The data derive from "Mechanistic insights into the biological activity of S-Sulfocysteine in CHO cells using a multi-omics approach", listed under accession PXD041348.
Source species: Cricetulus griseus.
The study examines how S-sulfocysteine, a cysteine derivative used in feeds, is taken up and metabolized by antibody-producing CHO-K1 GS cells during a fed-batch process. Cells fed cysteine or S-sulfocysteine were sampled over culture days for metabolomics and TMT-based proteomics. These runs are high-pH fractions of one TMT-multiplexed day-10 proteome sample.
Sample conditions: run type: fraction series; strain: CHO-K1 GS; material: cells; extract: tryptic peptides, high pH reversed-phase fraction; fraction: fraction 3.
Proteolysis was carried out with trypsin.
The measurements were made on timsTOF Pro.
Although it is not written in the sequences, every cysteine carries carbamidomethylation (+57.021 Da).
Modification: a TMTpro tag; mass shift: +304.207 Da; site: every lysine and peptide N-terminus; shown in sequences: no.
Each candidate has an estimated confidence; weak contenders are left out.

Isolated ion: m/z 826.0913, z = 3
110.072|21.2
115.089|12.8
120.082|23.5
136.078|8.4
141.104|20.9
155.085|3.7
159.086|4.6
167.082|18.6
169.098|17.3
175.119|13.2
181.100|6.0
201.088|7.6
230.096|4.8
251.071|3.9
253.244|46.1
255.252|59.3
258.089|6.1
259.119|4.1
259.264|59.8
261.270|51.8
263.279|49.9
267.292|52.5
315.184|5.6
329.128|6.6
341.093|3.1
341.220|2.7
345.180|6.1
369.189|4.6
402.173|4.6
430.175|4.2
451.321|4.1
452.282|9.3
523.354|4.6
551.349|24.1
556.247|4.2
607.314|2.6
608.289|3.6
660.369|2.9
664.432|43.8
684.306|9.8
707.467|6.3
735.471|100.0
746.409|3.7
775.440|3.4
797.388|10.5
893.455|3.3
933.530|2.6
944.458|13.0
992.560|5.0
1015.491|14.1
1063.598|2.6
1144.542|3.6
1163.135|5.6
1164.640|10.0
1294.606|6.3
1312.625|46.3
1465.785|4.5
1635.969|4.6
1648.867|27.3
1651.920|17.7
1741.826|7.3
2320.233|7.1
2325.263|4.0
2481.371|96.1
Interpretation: FVLAPCATPAEAFIQHDER
Confidence: 99%
PTMs: only the fixed ones
Monoisotopic mass: 2475.2541 Da
Matched intensity: 36%
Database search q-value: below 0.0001
Species: Cricetulus griseus
Observed mass: 2475.252 Da
Interpreted peaks: 735.47 (b4), 1312.63 (y11), 664.43 (b3), 551.35 (b2), 120.08 (imm(F)), 110.07 (imm(H)), 1015.49 (y8), 175.12 (y1), 944.46 (y7), 797.39 (y6), 1164.64 (b8), 684.31 (y5), 452.28 (b1), 329.13 (internal-APC), 1294.61 (y11-H2O), 992.56 (b6), 523.35 (a2), 556.25 (y4), 430.18 (internal-PCAT), 608.29 (y10(2+)), 1144.54 (y9), 1063.60 (b7)